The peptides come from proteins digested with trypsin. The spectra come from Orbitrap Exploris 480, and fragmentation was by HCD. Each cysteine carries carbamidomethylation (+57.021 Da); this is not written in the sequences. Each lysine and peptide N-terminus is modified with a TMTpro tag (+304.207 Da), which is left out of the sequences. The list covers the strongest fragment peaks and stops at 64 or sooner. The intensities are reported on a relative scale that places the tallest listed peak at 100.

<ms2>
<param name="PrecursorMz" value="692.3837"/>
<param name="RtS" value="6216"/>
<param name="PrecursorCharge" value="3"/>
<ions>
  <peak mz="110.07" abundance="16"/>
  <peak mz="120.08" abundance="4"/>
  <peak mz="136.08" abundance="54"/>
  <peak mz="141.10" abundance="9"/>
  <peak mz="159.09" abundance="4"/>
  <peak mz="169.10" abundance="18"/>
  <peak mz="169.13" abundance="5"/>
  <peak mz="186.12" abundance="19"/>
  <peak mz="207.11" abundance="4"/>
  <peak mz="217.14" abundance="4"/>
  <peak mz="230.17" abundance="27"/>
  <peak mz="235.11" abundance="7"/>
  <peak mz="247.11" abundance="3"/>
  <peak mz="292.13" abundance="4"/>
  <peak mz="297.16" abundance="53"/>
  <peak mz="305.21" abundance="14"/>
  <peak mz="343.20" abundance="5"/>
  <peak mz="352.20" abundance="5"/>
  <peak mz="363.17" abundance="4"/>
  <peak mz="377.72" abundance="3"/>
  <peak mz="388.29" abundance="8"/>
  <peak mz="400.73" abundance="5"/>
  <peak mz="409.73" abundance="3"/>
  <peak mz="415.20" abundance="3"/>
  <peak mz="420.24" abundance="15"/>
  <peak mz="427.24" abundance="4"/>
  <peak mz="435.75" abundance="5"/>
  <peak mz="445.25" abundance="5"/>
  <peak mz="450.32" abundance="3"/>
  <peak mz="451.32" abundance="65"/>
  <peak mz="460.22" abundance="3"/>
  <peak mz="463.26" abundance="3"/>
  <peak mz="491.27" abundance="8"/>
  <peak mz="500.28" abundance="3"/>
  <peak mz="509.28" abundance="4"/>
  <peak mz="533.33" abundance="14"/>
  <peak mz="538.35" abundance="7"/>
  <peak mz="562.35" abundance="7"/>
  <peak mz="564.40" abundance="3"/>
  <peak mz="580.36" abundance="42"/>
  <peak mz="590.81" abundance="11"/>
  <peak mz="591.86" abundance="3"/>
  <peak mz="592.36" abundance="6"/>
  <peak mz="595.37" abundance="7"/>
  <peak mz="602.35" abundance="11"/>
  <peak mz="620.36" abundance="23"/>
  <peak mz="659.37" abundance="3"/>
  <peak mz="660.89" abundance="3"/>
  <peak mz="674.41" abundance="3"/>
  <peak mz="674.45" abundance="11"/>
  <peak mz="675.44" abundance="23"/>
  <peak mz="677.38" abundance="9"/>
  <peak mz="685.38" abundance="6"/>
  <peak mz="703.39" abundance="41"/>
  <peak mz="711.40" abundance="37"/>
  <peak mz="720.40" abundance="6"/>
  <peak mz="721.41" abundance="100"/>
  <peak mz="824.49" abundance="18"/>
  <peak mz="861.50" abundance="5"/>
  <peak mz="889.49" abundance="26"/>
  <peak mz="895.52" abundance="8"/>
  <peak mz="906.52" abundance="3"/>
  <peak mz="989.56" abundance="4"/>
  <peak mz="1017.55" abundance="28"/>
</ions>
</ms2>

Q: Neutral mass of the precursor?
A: 2074.129 Da; that is (m/z − 1.00728) times 3.

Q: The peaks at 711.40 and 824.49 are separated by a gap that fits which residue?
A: The gap is 113.09, which matches leucine or isoleucine (L/I), residue mass 113.08.

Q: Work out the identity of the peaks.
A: 451.32 = y1; 580.36 = y2; 711.40 = y3; 824.49 = y4; 895.52 = y5; 420.24 = b1; 533.33 = b2; 620.36 = b3; 721.41 = b4; 889.49 = b6; 1017.55 = b7; 562.35 = y2-H2O; 602.35 = b3-H2O; 703.39 = b4-H2O; 592.36 = a3; 861.50 = a6; 989.56 = a7; 141.10 = internal PA-CO; 169.10 = internal PA; 207.11 = internal YA-CO; 235.11 = internal YA; 292.13 = internal QY; 297.16 = internal PAQ; 363.17 = internal AQY; 460.22 = internal PAQY; 136.08 = imm(Y); 305.21 = tag ion

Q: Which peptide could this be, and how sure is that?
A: DLSTPAQYALMEK
How sure: almost certain, 99%

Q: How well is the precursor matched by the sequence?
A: The calculated m/z comes out at 692.3828, for an error of +1.3 ppm.